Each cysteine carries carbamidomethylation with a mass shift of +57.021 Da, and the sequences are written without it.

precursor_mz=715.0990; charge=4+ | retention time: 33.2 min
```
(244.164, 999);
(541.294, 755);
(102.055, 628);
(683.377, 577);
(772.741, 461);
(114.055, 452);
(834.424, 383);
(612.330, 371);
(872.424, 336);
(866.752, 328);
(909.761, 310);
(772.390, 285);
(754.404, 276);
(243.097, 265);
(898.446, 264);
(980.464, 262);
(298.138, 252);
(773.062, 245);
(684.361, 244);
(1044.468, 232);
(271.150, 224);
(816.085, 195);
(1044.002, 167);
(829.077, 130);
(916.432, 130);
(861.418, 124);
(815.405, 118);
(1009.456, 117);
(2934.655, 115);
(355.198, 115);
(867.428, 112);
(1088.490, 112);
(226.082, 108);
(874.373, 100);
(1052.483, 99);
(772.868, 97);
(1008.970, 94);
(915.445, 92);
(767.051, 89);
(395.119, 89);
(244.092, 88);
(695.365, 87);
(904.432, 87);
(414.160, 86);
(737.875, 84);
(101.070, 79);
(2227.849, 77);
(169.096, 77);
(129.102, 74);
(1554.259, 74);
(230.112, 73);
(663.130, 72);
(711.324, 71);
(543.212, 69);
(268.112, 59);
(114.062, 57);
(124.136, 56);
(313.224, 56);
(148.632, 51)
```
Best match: [+42.0106]-AENGESSGPPRPSRGPAAAQGSAAAPAEPK
Confidence in the match: firm, 99%
PTMs: acetylation on the N-terminus
Calculated mass: 2856.3751 Da
Share of listed intensity explained: 69%
Bonds covered: 17 of 29
Protein: Ubiquilin-2 (UBQLN2, Q9UHD9)
Measured neutral mass: 2856.367 Da
Marked peaks: immonium Q (101.070); immonium E (102.055); b1 (114.055); y1-H2O (129.102); internal-PA (169.096); internal-EN-H2O (226.082); internal-SAA (230.112); b2 (243.097); internal-EN (244.092); y2 (244.164); y5++ (271.150); internal-PAE (298.138); y3-H2O (355.198); b4 (414.160); y5 (541.294); b5 (543.212); y6 (612.330); y7 (683.377); y22+++ (695.365); y8 (754.404); y25+++ (772.390); y26+++ (815.405); b27+++ (829.077); y27+++ (834.424); y19++ (867.428); y28+++ (872.424); y10 (898.446); b29+++ (904.432); y29+++ (915.445); b19++ (916.432); b20++ (980.464); b21++ (1008.970); b22++ (1052.483)

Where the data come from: The sample originates from Homo sapiens. Peptides were produced with trypsin as the protease. Precursor fragmentation: HCD.